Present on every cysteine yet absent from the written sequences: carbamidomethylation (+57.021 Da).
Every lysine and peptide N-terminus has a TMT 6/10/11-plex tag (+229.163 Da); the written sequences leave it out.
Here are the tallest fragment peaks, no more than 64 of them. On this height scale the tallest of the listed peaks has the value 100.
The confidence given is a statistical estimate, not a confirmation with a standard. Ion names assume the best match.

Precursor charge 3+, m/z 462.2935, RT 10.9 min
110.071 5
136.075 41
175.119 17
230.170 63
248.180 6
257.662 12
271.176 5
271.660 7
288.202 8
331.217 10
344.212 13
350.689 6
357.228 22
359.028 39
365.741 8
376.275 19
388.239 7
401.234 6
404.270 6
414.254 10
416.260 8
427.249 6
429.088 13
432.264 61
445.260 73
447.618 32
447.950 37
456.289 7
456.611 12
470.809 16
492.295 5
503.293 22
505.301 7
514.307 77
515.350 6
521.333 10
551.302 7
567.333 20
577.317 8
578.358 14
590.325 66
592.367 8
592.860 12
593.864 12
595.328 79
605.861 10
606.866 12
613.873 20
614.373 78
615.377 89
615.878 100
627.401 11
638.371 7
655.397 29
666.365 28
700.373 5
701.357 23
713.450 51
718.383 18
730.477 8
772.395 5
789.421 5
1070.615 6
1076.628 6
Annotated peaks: 445.260 (b2); 230.170 (whole tag); 713.450 (y4-17); 655.397 (b4); 357.228 (y4-17^2); 376.275 (y1); 470.809 (y6^2); 344.212 (b1); 627.401 (a4); 521.333 (y7^2); 730.477 (y4); 365.741 (y4^2); 505.301 (b7^2); 456.289 (parent-18^3); 638.371 (b4-17); 515.350 (y2-17); 427.249 (b2-18)
Match: NTPIPTRK - 95%
Precursor error: -1.2 ppm
Share of listed intensity explained: 25%
Cleavages seen: 4 of 7
Neutral mass: 1383.859 Da
Order taken from the database: P3-I4, P5-R7

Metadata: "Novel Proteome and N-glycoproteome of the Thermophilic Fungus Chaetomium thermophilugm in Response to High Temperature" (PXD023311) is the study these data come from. Species sampled: Thermochaetoides thermophila. Sample details: strain: CGMCC 3.17990; material: mycelium; medium: CCM medium; time: 3 days growth; temperature: 30, 50 and 55 °C mixed in one TMT set; fraction: 12. Digest: trypsin. MS/MS on Q Exactive Plus, fragmentation by HCD.